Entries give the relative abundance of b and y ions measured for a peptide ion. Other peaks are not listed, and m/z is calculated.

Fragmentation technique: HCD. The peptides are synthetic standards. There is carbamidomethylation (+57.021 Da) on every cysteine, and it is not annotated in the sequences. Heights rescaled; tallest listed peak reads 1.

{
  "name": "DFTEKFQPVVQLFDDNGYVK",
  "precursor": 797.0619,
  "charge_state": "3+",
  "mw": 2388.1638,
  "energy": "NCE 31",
  "mz": [147.113,246.181,263.103,364.150,448.711,497.237,546.772,580.309,596.306,621.288,695.336,716.877,768.356,810.363,896.415,957.431,1070.515,1092.536,1191.604,1198.574,1297.642],
  "intensity": [0.14,0.08,0.13,0.06,0.12,0.28,0.13,0.18,0.08,0.06,0.20,0.09,0.12,0.37,0.84,1.00,0.48,0.34,0.20,0.21,0.24],
  "label": ["y1","y2","b2","b3","b7²⁺","b8²⁺","b9²⁺","y5","b10²⁺","b5","y6","b12²⁺","b6","y7","b7","y8","y9","b9","b10","y10","y11"]
}

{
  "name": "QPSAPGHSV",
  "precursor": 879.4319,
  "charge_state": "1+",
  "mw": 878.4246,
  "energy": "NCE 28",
  "mz": [342.177,496.251,567.289,654.321],
  "intensity": [0.19,1.00,0.23,0.19],
  "label": ["y3","y5","y6","y7"]
}

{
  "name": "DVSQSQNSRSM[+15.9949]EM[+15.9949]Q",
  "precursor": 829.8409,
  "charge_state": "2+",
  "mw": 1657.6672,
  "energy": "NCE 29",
  "mz": [147.076,215.103,294.112,302.135,423.154,430.193,517.225,570.190,615.248,645.284,657.222,679.277,683.289,722.793,756.806,813.323,846.359,900.355,1002.460,1014.398,1089.492,1142.457,1229.489,1236.527,1365.570,1444.579],
  "intensity": [0.49,1.00,0.84,0.35,0.19,0.34,0.36,0.12,0.18,0.12,0.23,0.25,0.22,0.93,0.41,0.39,0.10,0.56,0.45,0.69,0.12,0.39,0.85,0.23,0.18,0.13],
  "label": ["y1","b2","y2","b3","y3","b4","b5","y4","y10²⁺","b6","y5","y11²⁺","b12²⁺","y12²⁺","b13²⁺","y6","b8","y7","b9","y8","b10","y9","y10","b11","b12","y12"]
}

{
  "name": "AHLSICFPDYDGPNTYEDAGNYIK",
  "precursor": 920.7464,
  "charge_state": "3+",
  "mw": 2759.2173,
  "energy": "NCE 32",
  "mz": [147.113,209.103,260.197,322.187,341.671,409.219,423.260,522.303,537.303,594.325,665.362,682.334,688.801,692.823,721.333,780.389,829.403,844.872,909.431,966.418,1039.953,1041.482,1048.439,1072.495,1173.542,1204.546,1287.585,1319.573,1376.594,1384.638,1441.659,1556.686,1587.690,1719.750],
  "intensity": [0.32,0.86,0.27,0.73,0.03,0.36,0.20,0.25,0.09,0.38,0.66,0.72,0.03,0.18,0.05,0.61,1.00,0.02,0.82,0.11,0.02,0.31,0.01,0.66,0.35,0.11,0.15,0.19,0.25,0.13,0.18,0.07,0.02,0.01],
  "label": ["y1","b2","y2","b3","b6²⁺","b4","y3","b5","y4","y5","y6","b6","b12²⁺","y12²⁺","y13²⁺","y7","b7","b15²⁺","y8","y17²⁺","y18²⁺","b9","b18²⁺","y9","y10","b10","y11","b11","b12","y12","y13","y14","b14","y15"]
}

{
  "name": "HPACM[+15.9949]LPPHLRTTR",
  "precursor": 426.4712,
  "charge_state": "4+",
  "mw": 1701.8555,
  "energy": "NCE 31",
  "mz": [175.119,233.597,235.119,276.167,306.156,307.115,326.526,392.233,440.759,466.187,489.286,522.606,545.828,613.222,619.345,726.306,880.511],
  "intensity": [0.07,0.04,0.08,0.08,0.01,0.03,0.04,0.06,0.37,0.15,1.00,0.02,0.08,0.12,0.01,0.01,0.01],
  "label": ["y1","b4²⁺","b2","y2","b3","b5²⁺","y8³⁺","y6²⁺","y7²⁺","b4","y8²⁺","y13³⁺","y9²⁺","b5","y10²⁺","b6","y7"]
}

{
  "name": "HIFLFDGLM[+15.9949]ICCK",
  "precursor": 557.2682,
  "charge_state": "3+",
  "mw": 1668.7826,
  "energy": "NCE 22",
  "mz": [147.113,251.150,290.633,307.143,329.689,364.150,387.203,398.219,415.713,420.692,467.174,472.255,506.717,511.303,545.773,580.251,580.258,602.315,658.371,682.331,727.294,762.346,773.398,830.420,840.378,897.399,943.504,1012.426,1090.539],
  "intensity": [0.06,0.06,0.07,0.13,0.03,0.31,0.15,0.05,0.11,0.09,0.46,0.14,0.08,0.35,0.26,0.72,0.72,0.01,0.20,0.01,1.00,0.01,0.14,0.69,0.05,0.09,0.27,0.06,0.12],
  "label": ["y1","b2","y4²⁺","y2","b5²⁺","y5²⁺","b6²⁺","b3","b7²⁺","y6²⁺","y3","b8²⁺","y8²⁺","b4","b9²⁺","y9²⁺","y4","b10²⁺","b5","b11²⁺","y5","b12²⁺","b6","b7","y6","y7","b8","y8","b9"]
}

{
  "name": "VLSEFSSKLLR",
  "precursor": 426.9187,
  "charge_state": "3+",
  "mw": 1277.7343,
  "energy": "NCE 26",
  "mz": [175.119,213.160,288.203,300.192,352.227,401.287,425.761,490.282,496.277,529.382,533.798,590.340,616.414,703.446,850.515,979.557,1066.589],
  "intensity": [0.02,0.08,0.01,0.01,0.02,0.02,0.13,0.06,0.01,0.02,1.00,0.36,0.04,0.09,0.09,0.01,0.01],
  "label": ["y1","b2","y2","b3","y6²⁺","y3","y7²⁺","y8²⁺","b9²⁺","y4","y9²⁺","y10²⁺","y5","y6","y7","y8","y9"]
}

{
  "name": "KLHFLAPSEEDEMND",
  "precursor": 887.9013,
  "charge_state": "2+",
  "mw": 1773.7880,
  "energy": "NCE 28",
  "mz": [134.045,242.186,248.088,379.128,379.245,508.171,512.285,526.314,576.806,634.320,639.398,698.841,710.435,752.240,764.361,821.383,894.520,1023.562,1065.368,1136.405,1152.605,1267.632,1396.674,1527.715],
  "intensity": [0.02,0.04,0.47,0.20,0.18,0.03,0.03,0.14,0.07,0.47,0.39,0.88,1.00,0.03,0.37,0.28,0.04,0.12,0.36,0.12,0.17,0.14,0.20,0.09],
  "label": ["y1","b2","y2","y3","b3","y4","b9²⁺","b4","b10²⁺","b11²⁺","b5","b12²⁺","b6","y6","b13²⁺","b14²⁺","b8","b9","y9","y10","b10","b11","b12","b13"]
}

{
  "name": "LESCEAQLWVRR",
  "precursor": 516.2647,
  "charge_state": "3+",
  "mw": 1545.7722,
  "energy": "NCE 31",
  "mz": [175.119,243.134,330.166,331.220,365.230,429.259,464.777,529.299,609.314,616.368,652.830,686.838,717.351,729.452],
  "intensity": [0.05,0.10,0.01,0.01,0.01,0.01,0.08,0.08,0.09,0.01,1.00,0.01,0.33,0.01],
  "label": ["y1","b2","b3","y2","y5²⁺","y6²⁺","y7²⁺","y8²⁺","y9²⁺","y4","y10²⁺","b11²⁺","y11²⁺","y5"]
}

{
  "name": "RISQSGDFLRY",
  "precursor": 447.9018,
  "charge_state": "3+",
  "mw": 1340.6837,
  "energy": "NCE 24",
  "mz": [182.081,243.145,270.192,286.661,299.671,338.182,357.184,357.224,372.685,429.211,451.266,485.283,536.757,572.315,580.812,598.335,629.337,713.362,744.363,770.383,857.415,891.432],
  "intensity": [0.37,0.08,0.21,0.18,0.44,0.36,0.06,0.21,0.06,0.08,1.00,0.81,0.06,0.31,0.15,0.95,0.17,0.74,0.53,0.62,0.39,0.09],
  "label": ["y1","b4²⁺","b2","b5²⁺","y4²⁺","y2","y5²⁺","b3","b7²⁺","y7²⁺","y3","b4","y9²⁺","b5","b10²⁺","y4","b6","y5","b7","y6","y7","b8"]
}

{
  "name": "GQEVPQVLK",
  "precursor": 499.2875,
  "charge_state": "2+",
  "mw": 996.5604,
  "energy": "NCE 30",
  "mz": [147.113,186.087,244.166,260.197,292.692,315.130,359.265,414.198,487.324,584.377,683.445,812.488],
  "intensity": [0.13,0.58,0.03,0.06,0.08,0.35,0.08,0.03,0.03,1.00,0.25,0.45],
  "label": ["y1","b2","y4²⁺","y2","y5²⁺","b3","y3","b4","y4","y5","y6","y7"]
}

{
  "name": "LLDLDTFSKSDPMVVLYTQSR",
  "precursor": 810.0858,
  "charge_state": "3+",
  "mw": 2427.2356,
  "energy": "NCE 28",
  "mz": [175.119,227.175,262.151,342.202,384.206,390.210,455.286,483.274,491.257,570.313,597.321,618.311,654.321,666.838,671.361,732.358,762.398,767.405,781.892,805.914,818.429,831.426,866.473,879.448,887.968,905.461,929.972,965.541,987.485,1044.027,1096.582,1101.541,1193.635,1235.615,1395.694,1463.709,1562.777],
  "intensity": [0.05,0.20,0.06,0.28,0.03,0.11,0.03,0.03,0.37,0.06,0.11,0.05,1.00,0.18,0.05,0.18,0.03,0.81,0.37,0.08,0.06,0.12,0.66,0.09,0.04,0.04,0.09,0.22,0.16,0.09,0.04,0.39,0.11,0.22,0.03,0.10,0.07],
  "label": ["y1","b2","y2","b3","y6²⁺","y3","b4","y8²⁺","y4","b5","y10²⁺","b11²⁺","y5","b12²⁺","b6","b13²⁺","y13²⁺","y6","b14²⁺","y14²⁺","b7","b15²⁺","y7","y15²⁺","b16²⁺","b8","y16²⁺","y8","y17²⁺","y18²⁺","y9","y19²⁺","y10","b11","y12","b13","b14"]
}

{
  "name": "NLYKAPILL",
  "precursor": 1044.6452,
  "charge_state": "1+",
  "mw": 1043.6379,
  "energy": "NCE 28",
  "mz": [228.134,245.186,391.198,455.323,519.293,526.360,590.330,654.455,687.382,800.466,817.518,913.551,930.602],
  "intensity": [0.16,0.02,0.35,0.13,0.16,0.12,1.00,0.13,0.05,0.13,0.06,0.19,0.01],
  "label": ["b2","y2","b3","y4","b4","y5","b5","y6","b6","b7","y7","b8","y8"]
}